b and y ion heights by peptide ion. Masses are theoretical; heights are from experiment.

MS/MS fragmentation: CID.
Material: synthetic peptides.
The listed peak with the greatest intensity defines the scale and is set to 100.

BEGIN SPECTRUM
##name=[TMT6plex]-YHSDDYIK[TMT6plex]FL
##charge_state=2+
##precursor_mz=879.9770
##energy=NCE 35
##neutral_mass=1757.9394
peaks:
m/z = 393.23 | relInt = 22.0 | annotation = b1+
m/z = 505.72 | relInt = 3.0 | annotation = b6++
m/z = 530.29 | relInt = 15.0 | annotation = b2+
m/z = 617.32 | relInt = 7.0 | annotation = b3+
m/z = 636.43 | relInt = 30.0 | annotation = y3+
m/z = 683.86 | relInt = 10.0 | annotation = y9++
m/z = 732.35 | relInt = 61.0 | annotation = b4+
m/z = 740.90 | relInt = 100.0 | annotation = b8++
m/z = 749.51 | relInt = 24.0 | annotation = y4+
m/z = 814.43 | relInt = 62.0 | annotation = b9++
m/z = 847.38 | relInt = 78.0 | annotation = b5+
m/z = 912.58 | relInt = 69.0 | annotation = y5+
m/z = 1010.44 | relInt = 17.0 | annotation = b6+
m/z = 1027.60 | relInt = 49.0 | annotation = y6+
m/z = 1123.53 | relInt = 19.0 | annotation = b7+
m/z = 1142.63 | relInt = 13.0 | annotation = y7+
m/z = 1229.66 | relInt = 31.0 | annotation = y8+
m/z = 1366.72 | relInt = 33.0 | annotation = y9+
END SPECTRUM

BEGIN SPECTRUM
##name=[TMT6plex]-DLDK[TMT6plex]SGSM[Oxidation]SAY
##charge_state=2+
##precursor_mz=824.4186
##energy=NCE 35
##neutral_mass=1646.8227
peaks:
m/z = 345.20 | relInt = 37.0 | annotation = b1+
m/z = 458.28 | relInt = 6.0 | annotation = b2+
m/z = 487.19 | relInt = 1.0 | annotation = y4+
m/z = 509.30 | relInt = 6.0 | annotation = b5++
m/z = 538.27 | relInt = 8.0 | annotation = y8++
m/z = 573.31 | relInt = 100.0 | annotation = b3+
m/z = 574.22 | relInt = 16.0 | annotation = y5+
m/z = 581.33 | relInt = 14.0 | annotation = b7++
m/z = 595.78 | relInt = 2.0 | annotation = y9++
m/z = 652.32 | relInt = 4.0 | annotation = y10++
m/z = 654.85 | relInt = 19.0 | annotation = b8++
m/z = 698.36 | relInt = 30.0 | annotation = b9++
m/z = 718.27 | relInt = 6.0 | annotation = y7+
m/z = 733.88 | relInt = 76.0 | annotation = b10++
m/z = 930.57 | relInt = 8.0 | annotation = b4+
m/z = 1017.60 | relInt = 3.0 | annotation = b5+
m/z = 1074.62 | relInt = 6.0 | annotation = b6+
m/z = 1075.53 | relInt = 64.0 | annotation = y8+
m/z = 1161.65 | relInt = 3.0 | annotation = b7+
m/z = 1190.56 | relInt = 7.0 | annotation = y9+
m/z = 1303.64 | relInt = 29.0 | annotation = y10+
m/z = 1308.69 | relInt = 1.0 | annotation = b8+
END SPECTRUM

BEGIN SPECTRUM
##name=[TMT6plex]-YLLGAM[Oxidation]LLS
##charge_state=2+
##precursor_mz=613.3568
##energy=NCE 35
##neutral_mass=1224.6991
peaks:
m/z = 219.13 | relInt = 6.7 | annotation = y2+
m/z = 393.23 | relInt = 6.7 | annotation = b1+
m/z = 479.25 | relInt = 20.0 | annotation = y4+
m/z = 506.32 | relInt = 20.0 | annotation = b2+
m/z = 619.40 | relInt = 6.7 | annotation = b3+
m/z = 720.40 | relInt = 13.3 | annotation = y7+
m/z = 747.46 | relInt = 20.0 | annotation = b5+
m/z = 894.50 | relInt = 46.7 | annotation = b6+
m/z = 1007.58 | relInt = 100.0 | annotation = b7+
END SPECTRUM

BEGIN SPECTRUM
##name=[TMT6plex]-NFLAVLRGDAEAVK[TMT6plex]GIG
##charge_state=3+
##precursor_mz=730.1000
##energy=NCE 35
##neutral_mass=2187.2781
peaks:
m/z = 344.21 | relInt = 7.0 | annotation = b1+
m/z = 491.28 | relInt = 7.0 | annotation = b2+
m/z = 522.33 | relInt = 13.0 | annotation = b7++
m/z = 544.81 | relInt = 1.0 | annotation = y9++
m/z = 550.84 | relInt = 5.0 | annotation = b8++
m/z = 573.32 | relInt = 2.0 | annotation = y10++
m/z = 603.40 | relInt = 15.0 | annotation = y4+
m/z = 604.37 | relInt = 12.0 | annotation = b3+
m/z = 608.36 | relInt = 100.0 | annotation = b9++
m/z = 643.87 | relInt = 14.0 | annotation = b10++
m/z = 651.37 | relInt = 6.0 | annotation = y11++
m/z = 675.40 | relInt = 19.0 | annotation = b4+
m/z = 702.47 | relInt = 19.0 | annotation = y5+
m/z = 707.91 | relInt = 36.0 | annotation = y12++
m/z = 743.91 | relInt = 11.0 | annotation = b12++
m/z = 757.45 | relInt = 7.0 | annotation = y13++
m/z = 773.51 | relInt = 19.0 | annotation = y6+
m/z = 774.47 | relInt = 28.0 | annotation = b5+
m/z = 792.97 | relInt = 7.0 | annotation = y14++
m/z = 793.45 | relInt = 18.0 | annotation = b13++
m/z = 849.51 | relInt = 16.0 | annotation = y15++
m/z = 887.56 | relInt = 8.0 | annotation = b6+
m/z = 902.55 | relInt = 6.0 | annotation = y7+
m/z = 923.04 | relInt = 12.0 | annotation = y16++
m/z = 973.59 | relInt = 37.0 | annotation = y8+
m/z = 1000.59 | relInt = 1.0 | annotation = b15++
m/z = 1043.66 | relInt = 2.0 | annotation = b7+
m/z = 1057.13 | relInt = 1.0 | annotation = b16++
m/z = 1088.61 | relInt = 2.0 | annotation = y9+
m/z = 1145.64 | relInt = 8.0 | annotation = y10+
m/z = 1215.70 | relInt = 5.0 | annotation = b9+
m/z = 1286.74 | relInt = 1.0 | annotation = b10+
m/z = 1301.74 | relInt = 3.0 | annotation = y11+
m/z = 1415.78 | relInt = 1.0 | annotation = b11+
m/z = 1486.82 | relInt = 2.0 | annotation = b12+
m/z = 1585.89 | relInt = 1.0 | annotation = b13+
END SPECTRUM

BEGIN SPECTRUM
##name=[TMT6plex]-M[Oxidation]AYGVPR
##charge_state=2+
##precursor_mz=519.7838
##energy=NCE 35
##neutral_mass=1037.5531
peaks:
m/z = 175.12 | relInt = 38.0 | annotation = y1+
m/z = 272.17 | relInt = 22.0 | annotation = y2+
m/z = 331.68 | relInt = 16.0 | annotation = y6++
m/z = 371.24 | relInt = 5.0 | annotation = y3+
m/z = 377.21 | relInt = 30.0 | annotation = b1+
m/z = 428.26 | relInt = 20.0 | annotation = y4+
m/z = 448.24 | relInt = 8.0 | annotation = b2+
m/z = 591.32 | relInt = 35.0 | annotation = y5+
m/z = 611.31 | relInt = 33.0 | annotation = b3+
m/z = 662.36 | relInt = 49.0 | annotation = y6+
m/z = 668.33 | relInt = 29.0 | annotation = b4+
m/z = 767.40 | relInt = 100.0 | annotation = b5+
m/z = 864.45 | relInt = 1.0 | annotation = b6+
END SPECTRUM

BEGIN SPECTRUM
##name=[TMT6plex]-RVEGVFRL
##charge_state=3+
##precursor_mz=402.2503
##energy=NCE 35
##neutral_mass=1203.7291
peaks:
m/z = 307.69 | relInt = 100.0 | annotation = b3++
m/z = 386.27 | relInt = 33.3 | annotation = b1+
m/z = 435.27 | relInt = 66.7 | annotation = y3+
m/z = 459.27 | relInt = 66.7 | annotation = b6++
m/z = 591.36 | relInt = 100.0 | annotation = y5+
END SPECTRUM

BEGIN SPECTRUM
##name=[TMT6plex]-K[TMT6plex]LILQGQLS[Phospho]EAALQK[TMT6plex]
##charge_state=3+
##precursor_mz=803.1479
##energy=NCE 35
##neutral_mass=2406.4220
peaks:
m/z = 294.22 | relInt = 3.0 | annotation = b1++
m/z = 350.76 | relInt = 8.0 | annotation = b2++
m/z = 376.28 | relInt = 81.0 | annotation = y1+
m/z = 380.25 | relInt = 2.0 | annotation = y5++
m/z = 407.30 | relInt = 17.0 | annotation = b3++
m/z = 444.77 | relInt = 6.0 | annotation = y6++
m/z = 463.84 | relInt = 18.0 | annotation = b4++
m/z = 504.33 | relInt = 51.0 | annotation = y2+
m/z = 528.27 | relInt = 44.0 | annotation = y7++
m/z = 556.38 | relInt = 13.0 | annotation = b6++
m/z = 584.81 | relInt = 8.0 | annotation = y8++
m/z = 587.43 | relInt = 16.0 | annotation = b1+
m/z = 617.42 | relInt = 55.0 | annotation = y3+
m/z = 620.41 | relInt = 83.0 | annotation = b7++
m/z = 648.84 | relInt = 13.0 | annotation = y9++
m/z = 677.35 | relInt = 66.0 | annotation = y10++
m/z = 688.46 | relInt = 75.0 | annotation = y4+
m/z = 700.51 | relInt = 38.0 | annotation = b2+
m/z = 741.38 | relInt = 34.0 | annotation = y11++
m/z = 759.49 | relInt = 100.0 | annotation = y5+
m/z = 760.45 | relInt = 78.0 | annotation = b9++
m/z = 813.60 | relInt = 17.0 | annotation = b3+
m/z = 824.98 | relInt = 19.0 | annotation = b10++
m/z = 854.47 | relInt = 15.0 | annotation = y13++
m/z = 860.49 | relInt = 48.0 | annotation = b11++
m/z = 888.54 | relInt = 30.0 | annotation = y6+
m/z = 896.01 | relInt = 62.0 | annotation = b12++
m/z = 926.68 | relInt = 22.0 | annotation = b4+
m/z = 952.55 | relInt = 56.0 | annotation = b13++
m/z = 1016.58 | relInt = 37.0 | annotation = b14++
m/z = 1054.74 | relInt = 28.0 | annotation = b5+
m/z = 1055.53 | relInt = 23.0 | annotation = y7+
m/z = 1111.76 | relInt = 6.0 | annotation = b6+
m/z = 1168.62 | relInt = 4.0 | annotation = y8+
m/z = 1239.82 | relInt = 9.0 | annotation = b7+
m/z = 1296.68 | relInt = 2.0 | annotation = y9+
m/z = 1352.90 | relInt = 3.0 | annotation = b8+
m/z = 1353.70 | relInt = 8.0 | annotation = y10+
m/z = 1594.84 | relInt = 2.0 | annotation = y12+
END SPECTRUM

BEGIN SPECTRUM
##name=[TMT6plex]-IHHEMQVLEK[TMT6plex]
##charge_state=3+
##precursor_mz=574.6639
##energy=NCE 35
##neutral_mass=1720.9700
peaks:
m/z = 309.19 | relInt = 6.0 | annotation = b3++
m/z = 343.25 | relInt = 2.0 | annotation = b1+
m/z = 359.24 | relInt = 6.0 | annotation = y4++
m/z = 373.71 | relInt = 30.0 | annotation = b4++
m/z = 376.28 | relInt = 22.0 | annotation = y1+
m/z = 423.27 | relInt = 1.0 | annotation = y5++
m/z = 439.23 | relInt = 23.0 | annotation = b5++
m/z = 480.31 | relInt = 12.0 | annotation = b2+
m/z = 488.79 | relInt = 3.0 | annotation = y6++
m/z = 503.26 | relInt = 88.0 | annotation = b6++
m/z = 505.32 | relInt = 46.0 | annotation = y2+
m/z = 553.31 | relInt = 100.0 | annotation = y7++
m/z = 609.34 | relInt = 45.0 | annotation = b8++
m/z = 617.37 | relInt = 8.0 | annotation = b3+
m/z = 618.40 | relInt = 59.0 | annotation = y3+
m/z = 621.84 | relInt = 10.0 | annotation = y8++
m/z = 673.86 | relInt = 23.0 | annotation = b9++
m/z = 690.37 | relInt = 2.0 | annotation = y9++
m/z = 717.47 | relInt = 25.0 | annotation = y4+
m/z = 746.41 | relInt = 7.0 | annotation = b4+
m/z = 845.53 | relInt = 10.0 | annotation = y5+
m/z = 877.46 | relInt = 4.0 | annotation = b5+
m/z = 976.57 | relInt = 8.0 | annotation = y6+
END SPECTRUM

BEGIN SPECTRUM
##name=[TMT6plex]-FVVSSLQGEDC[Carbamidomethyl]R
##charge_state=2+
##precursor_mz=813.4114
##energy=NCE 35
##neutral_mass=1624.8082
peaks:
m/z = 335.15 | relInt = 100.0 | annotation = y2+
m/z = 377.24 | relInt = 54.0 | annotation = b1+
m/z = 450.18 | relInt = 26.0 | annotation = y3+
m/z = 476.31 | relInt = 57.0 | annotation = b2+
m/z = 482.71 | relInt = 2.0 | annotation = y8++
m/z = 526.23 | relInt = 2.0 | annotation = y9++
m/z = 575.38 | relInt = 44.0 | annotation = b3+
m/z = 579.22 | relInt = 4.0 | annotation = y4+
m/z = 625.30 | relInt = 5.0 | annotation = y11++
m/z = 636.24 | relInt = 23.0 | annotation = y5+
m/z = 662.41 | relInt = 20.0 | annotation = b4+
m/z = 749.44 | relInt = 25.0 | annotation = b5+
m/z = 764.30 | relInt = 11.0 | annotation = y6+
m/z = 862.52 | relInt = 19.0 | annotation = b6+
m/z = 877.38 | relInt = 14.0 | annotation = y7+
m/z = 964.42 | relInt = 22.0 | annotation = y8+
m/z = 990.58 | relInt = 33.0 | annotation = b7+
m/z = 1047.60 | relInt = 11.0 | annotation = b8+
m/z = 1051.45 | relInt = 54.0 | annotation = y9+
m/z = 1150.52 | relInt = 46.0 | annotation = y10+
m/z = 1176.65 | relInt = 26.0 | annotation = b9+
m/z = 1249.58 | relInt = 38.0 | annotation = y11+
m/z = 1291.67 | relInt = 81.0 | annotation = b10+
m/z = 1451.70 | relInt = 7.0 | annotation = b11+
END SPECTRUM

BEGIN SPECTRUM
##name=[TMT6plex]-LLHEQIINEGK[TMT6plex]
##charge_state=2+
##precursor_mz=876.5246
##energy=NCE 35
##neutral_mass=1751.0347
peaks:
m/z = 343.25 | relInt = 56.9 | annotation = b1+
m/z = 376.28 | relInt = 21.6 | annotation = y1+
m/z = 433.30 | relInt = 80.4 | annotation = y2+
m/z = 456.34 | relInt = 70.6 | annotation = b2+
m/z = 562.34 | relInt = 19.6 | annotation = y3+
m/z = 593.40 | relInt = 49.0 | annotation = b3+
m/z = 648.86 | relInt = 17.7 | annotation = y9++
m/z = 660.38 | relInt = 9.8 | annotation = b9++
m/z = 676.38 | relInt = 100.0 | annotation = y4+
m/z = 705.40 | relInt = 9.8 | annotation = y10++
m/z = 722.44 | relInt = 82.4 | annotation = b4+
m/z = 789.47 | relInt = 94.1 | annotation = y5+
m/z = 850.50 | relInt = 76.5 | annotation = b5+
m/z = 902.55 | relInt = 54.9 | annotation = y6+
m/z = 963.58 | relInt = 74.5 | annotation = b6+
m/z = 1030.61 | relInt = 72.6 | annotation = y7+
m/z = 1076.67 | relInt = 62.7 | annotation = b7+
m/z = 1159.65 | relInt = 64.7 | annotation = y8+
m/z = 1190.71 | relInt = 25.5 | annotation = b8+
m/z = 1296.71 | relInt = 82.4 | annotation = y9+
m/z = 1319.75 | relInt = 52.9 | annotation = b9+
m/z = 1376.77 | relInt = 11.8 | annotation = b10+
m/z = 1409.80 | relInt = 39.2 | annotation = y10+
END SPECTRUM

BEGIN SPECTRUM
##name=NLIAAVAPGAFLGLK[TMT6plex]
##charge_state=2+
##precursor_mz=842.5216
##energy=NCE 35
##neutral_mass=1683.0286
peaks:
m/z = 341.22 | relInt = 3.0 | annotation = b3+
m/z = 376.28 | relInt = 18.0 | annotation = y1+
m/z = 412.26 | relInt = 2.0 | annotation = b4+
m/z = 483.29 | relInt = 6.0 | annotation = b5+
m/z = 489.36 | relInt = 8.0 | annotation = y2+
m/z = 516.33 | relInt = 2.0 | annotation = y8++
m/z = 546.38 | relInt = 11.0 | annotation = y3+
m/z = 582.36 | relInt = 20.0 | annotation = b6+
m/z = 601.38 | relInt = 2.0 | annotation = y10++
m/z = 653.40 | relInt = 23.0 | annotation = b7+
m/z = 659.47 | relInt = 6.0 | annotation = y4+
m/z = 672.42 | relInt = 10.0 | annotation = y12++
m/z = 728.96 | relInt = 8.0 | annotation = y13++
m/z = 750.45 | relInt = 2.0 | annotation = b8+
m/z = 785.50 | relInt = 1.0 | annotation = y14++
m/z = 806.53 | relInt = 14.0 | annotation = y5+
m/z = 807.47 | relInt = 10.0 | annotation = b9+
m/z = 877.57 | relInt = 3.0 | annotation = y6+
m/z = 878.51 | relInt = 9.0 | annotation = b10+
m/z = 934.59 | relInt = 6.0 | annotation = y7+
m/z = 1025.58 | relInt = 4.0 | annotation = b11+
m/z = 1031.65 | relInt = 100.0 | annotation = y8+
m/z = 1102.68 | relInt = 44.0 | annotation = y9+
m/z = 1138.66 | relInt = 6.0 | annotation = b12+
m/z = 1195.68 | relInt = 3.0 | annotation = b13+
m/z = 1201.75 | relInt = 9.0 | annotation = y10+
m/z = 1272.79 | relInt = 6.0 | annotation = y11+
m/z = 1308.77 | relInt = 9.0 | annotation = b14+
m/z = 1343.82 | relInt = 8.0 | annotation = y12+
END SPECTRUM

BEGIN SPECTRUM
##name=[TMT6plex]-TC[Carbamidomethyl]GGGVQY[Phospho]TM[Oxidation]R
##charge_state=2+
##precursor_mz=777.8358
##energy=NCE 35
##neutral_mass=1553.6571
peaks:
m/z = 322.15 | relInt = 2.0 | annotation = y2+
m/z = 331.22 | relInt = 22.0 | annotation = b1+
m/z = 397.65 | relInt = 1.0 | annotation = y5++
m/z = 423.20 | relInt = 7.0 | annotation = y3+
m/z = 447.18 | relInt = 45.0 | annotation = y6++
m/z = 475.69 | relInt = 7.0 | annotation = y7++
m/z = 491.25 | relInt = 27.0 | annotation = b2+
m/z = 504.20 | relInt = 6.0 | annotation = y8++
m/z = 532.72 | relInt = 5.0 | annotation = y9++
m/z = 548.27 | relInt = 26.0 | annotation = b3+
m/z = 605.29 | relInt = 33.0 | annotation = b4+
m/z = 612.73 | relInt = 5.0 | annotation = y10++
m/z = 662.31 | relInt = 34.0 | annotation = b5+
m/z = 666.23 | relInt = 20.0 | annotation = y4+
m/z = 761.38 | relInt = 100.0 | annotation = b6+
m/z = 794.29 | relInt = 7.0 | annotation = y5+
m/z = 889.44 | relInt = 40.0 | annotation = b7+
m/z = 893.36 | relInt = 11.0 | annotation = y6+
m/z = 950.38 | relInt = 19.0 | annotation = y7+
m/z = 1007.40 | relInt = 20.0 | annotation = y8+
m/z = 1064.42 | relInt = 28.0 | annotation = y9+
m/z = 1132.47 | relInt = 26.0 | annotation = b8+
m/z = 1224.45 | relInt = 11.0 | annotation = y10+
m/z = 1233.52 | relInt = 17.0 | annotation = b9+
m/z = 1380.55 | relInt = 29.0 | annotation = b10+
END SPECTRUM

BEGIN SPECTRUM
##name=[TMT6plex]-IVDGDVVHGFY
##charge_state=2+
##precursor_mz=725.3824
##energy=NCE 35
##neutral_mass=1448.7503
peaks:
m/z = 329.15 | relInt = 5.0 | annotation = y2+
m/z = 343.25 | relInt = 7.0 | annotation = b1+
m/z = 361.19 | relInt = 1.0 | annotation = y6++
m/z = 386.17 | relInt = 1.0 | annotation = y3+
m/z = 442.32 | relInt = 6.0 | annotation = b2+
m/z = 504.72 | relInt = 1.0 | annotation = y9++
m/z = 523.23 | relInt = 21.0 | annotation = y4+
m/z = 532.80 | relInt = 42.0 | annotation = b8++
m/z = 554.26 | relInt = 2.0 | annotation = y10++
m/z = 557.35 | relInt = 23.0 | annotation = b3+
m/z = 561.31 | relInt = 71.0 | annotation = b9++
m/z = 614.37 | relInt = 3.0 | annotation = b4+
m/z = 622.30 | relInt = 15.0 | annotation = y5+
m/z = 634.85 | relInt = 100.0 | annotation = b10++
m/z = 729.40 | relInt = 5.0 | annotation = b5+
m/z = 828.47 | relInt = 15.0 | annotation = b6+
m/z = 836.39 | relInt = 2.0 | annotation = y7+
m/z = 893.42 | relInt = 12.0 | annotation = y8+
m/z = 927.53 | relInt = 59.0 | annotation = b7+
m/z = 1008.44 | relInt = 17.0 | annotation = y9+
m/z = 1064.59 | relInt = 4.0 | annotation = b8+
m/z = 1107.51 | relInt = 2.0 | annotation = y10+
m/z = 1121.62 | relInt = 4.0 | annotation = b9+
END SPECTRUM